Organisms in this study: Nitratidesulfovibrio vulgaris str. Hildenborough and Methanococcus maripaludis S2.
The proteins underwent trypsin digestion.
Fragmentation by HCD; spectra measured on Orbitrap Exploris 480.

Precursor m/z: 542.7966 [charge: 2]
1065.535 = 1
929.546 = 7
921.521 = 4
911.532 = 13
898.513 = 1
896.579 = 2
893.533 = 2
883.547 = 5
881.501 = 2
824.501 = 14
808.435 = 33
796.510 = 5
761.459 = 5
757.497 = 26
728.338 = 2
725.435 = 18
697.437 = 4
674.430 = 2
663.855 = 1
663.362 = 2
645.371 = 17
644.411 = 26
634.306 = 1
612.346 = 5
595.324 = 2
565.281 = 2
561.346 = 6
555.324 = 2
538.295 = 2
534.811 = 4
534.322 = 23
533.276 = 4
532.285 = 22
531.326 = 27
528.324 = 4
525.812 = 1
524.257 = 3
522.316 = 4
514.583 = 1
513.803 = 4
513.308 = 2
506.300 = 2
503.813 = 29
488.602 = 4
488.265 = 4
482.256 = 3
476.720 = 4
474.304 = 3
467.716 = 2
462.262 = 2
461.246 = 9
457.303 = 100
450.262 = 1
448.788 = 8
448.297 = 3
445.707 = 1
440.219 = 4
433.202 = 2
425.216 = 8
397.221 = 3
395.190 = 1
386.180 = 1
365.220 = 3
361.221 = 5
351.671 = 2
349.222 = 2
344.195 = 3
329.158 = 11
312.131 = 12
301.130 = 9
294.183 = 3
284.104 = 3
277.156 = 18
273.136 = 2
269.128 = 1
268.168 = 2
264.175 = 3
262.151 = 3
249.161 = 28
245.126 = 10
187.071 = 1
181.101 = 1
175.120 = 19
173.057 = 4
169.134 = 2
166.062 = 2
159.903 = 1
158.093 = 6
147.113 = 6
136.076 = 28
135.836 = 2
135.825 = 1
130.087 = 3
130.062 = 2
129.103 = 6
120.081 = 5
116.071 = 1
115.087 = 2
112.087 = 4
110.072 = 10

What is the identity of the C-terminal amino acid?
That is arginine (R).

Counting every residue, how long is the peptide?
Peptide length = 9 residues.

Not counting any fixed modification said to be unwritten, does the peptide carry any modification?
The answer is no.

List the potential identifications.
1. YLYLAGQTR [firm]

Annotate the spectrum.
112.087 = R-NH3 immonium, 136.076 = Y immonium, 158.093 = y1-NH3, 175.120 = y1, 249.161 = a2, 277.156 = b2, 440.219 = b3, 461.246 = y4, 532.285 = y5, 645.371 = y6, 808.435 = y7, 921.521 = y8
Probable co-eluting peptide: GDRLLGIVSR [z=2] - 173.057 = b2, 262.151 = y2, 329.158 = b3, 361.221 = y3, 474.304 = y4, 531.326 = y5, 555.324 = b5, 612.346 = b6, 644.411 = y6, 725.435 = b7, 757.497 = y7, 824.501 = b8, 911.532 = b9